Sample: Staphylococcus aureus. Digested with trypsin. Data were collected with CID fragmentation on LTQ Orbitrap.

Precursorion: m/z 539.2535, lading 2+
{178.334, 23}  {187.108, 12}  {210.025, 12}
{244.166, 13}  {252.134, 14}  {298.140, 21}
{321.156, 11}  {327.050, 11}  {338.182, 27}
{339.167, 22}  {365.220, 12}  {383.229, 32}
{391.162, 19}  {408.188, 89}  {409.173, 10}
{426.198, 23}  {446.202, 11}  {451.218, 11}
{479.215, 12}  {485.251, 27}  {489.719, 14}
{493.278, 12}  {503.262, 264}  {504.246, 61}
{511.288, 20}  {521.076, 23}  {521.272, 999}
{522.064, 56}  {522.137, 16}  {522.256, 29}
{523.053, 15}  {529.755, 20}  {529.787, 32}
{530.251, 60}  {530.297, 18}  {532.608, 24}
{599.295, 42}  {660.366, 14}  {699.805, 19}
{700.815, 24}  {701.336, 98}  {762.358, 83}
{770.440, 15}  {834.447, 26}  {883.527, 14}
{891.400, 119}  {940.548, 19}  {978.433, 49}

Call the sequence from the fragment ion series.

The 2+ precursor at m/z 539.2535 corresponds to a neutral mass of 1076.492 Da.

y ladder as read from the C-terminus, with water plus a proton (19.018) as the base:
y2 338.182: +319.164 = a gap consistent with R + Y
y3 485.251: +147.069 = F
y4 599.295: +114.044 = N
y5 762.358: +163.063 = Y
y6 891.400: +129.042 = E
y7 978.433: +87.033 = S
Spacing between the final y ion and MH+: 99.07 = V

b ladder, starting at 1.007 for a proton, read from the N-terminus:
b2 187.108: +186.101 = a gap consistent with S + V
b4 479.215: +292.107 = a gap consistent with E + Y

Together the steps give VSEYNF[gap 319.164], with each open stretch written as its mass.

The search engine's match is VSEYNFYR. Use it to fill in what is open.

319.164: YR, 319.164 by calculation
Its calculated mass is 1076.493 Da, and the precursor gives 1076.492.

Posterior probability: 0.99
What each peak is:
891.400: y6
762.358: y5
530.251: precursor-H2O++
978.433: y7
599.295: y4
338.182: y2
485.251: y3
298.140: b3-H2O
489.719: y7++
479.215: b4
187.108: b2
321.156: y2-NH3
451.218: a4
446.202: y6++